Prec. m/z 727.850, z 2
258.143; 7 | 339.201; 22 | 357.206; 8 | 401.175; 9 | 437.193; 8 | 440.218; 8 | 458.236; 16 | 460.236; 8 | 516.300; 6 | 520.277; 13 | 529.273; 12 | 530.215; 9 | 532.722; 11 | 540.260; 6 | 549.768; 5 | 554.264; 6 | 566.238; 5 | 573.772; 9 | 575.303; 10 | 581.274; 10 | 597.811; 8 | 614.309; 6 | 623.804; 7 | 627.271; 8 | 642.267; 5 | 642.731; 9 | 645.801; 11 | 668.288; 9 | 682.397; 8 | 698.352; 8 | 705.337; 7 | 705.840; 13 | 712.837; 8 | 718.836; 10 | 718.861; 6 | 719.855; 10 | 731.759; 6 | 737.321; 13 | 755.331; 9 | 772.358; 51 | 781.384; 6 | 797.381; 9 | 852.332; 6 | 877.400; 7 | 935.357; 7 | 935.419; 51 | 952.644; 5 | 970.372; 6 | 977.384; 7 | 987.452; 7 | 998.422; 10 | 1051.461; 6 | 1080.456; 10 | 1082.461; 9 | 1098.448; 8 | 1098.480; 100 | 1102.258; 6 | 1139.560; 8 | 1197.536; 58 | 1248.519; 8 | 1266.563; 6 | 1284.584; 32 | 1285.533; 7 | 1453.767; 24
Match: [+57.0215]-ISVYYNEASSHK
P(correct): 85%
Runners-up: none
Modifications: carbamidomethylation on the N-terminus; Elemental formula: C64H95N17O22; Calculated monoisotopic mass: 1453.6838 Da; Share of listed intensity explained: 52%; Cleavages seen: 8 of 11; Source protein: Tubulin beta-3 chain (Tubb3, Q9ERD7); Residues: 47-58; Observed mass: 1453.685 Da; Order not shown by the fragments: S9-K12
Annotated peaks: 258.143 b2; 339.201 b3-18; 440.218 y4-18; 458.236 y4; 520.277 b4; 529.273 y5; 718.836 p-18(2+); 755.331 y7-17; 772.358 y7; 797.381 b6; 935.419 y8; 1080.456 y9-18; 1098.480 y9; 1197.536 y10; 1266.563 y11-18; 1284.584 y11

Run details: Organism of origin: Mus musculus. Experimental condition: method: nanoLC-MS/MS, timsTOF Pro. Proteins were proteolysed with trypsin.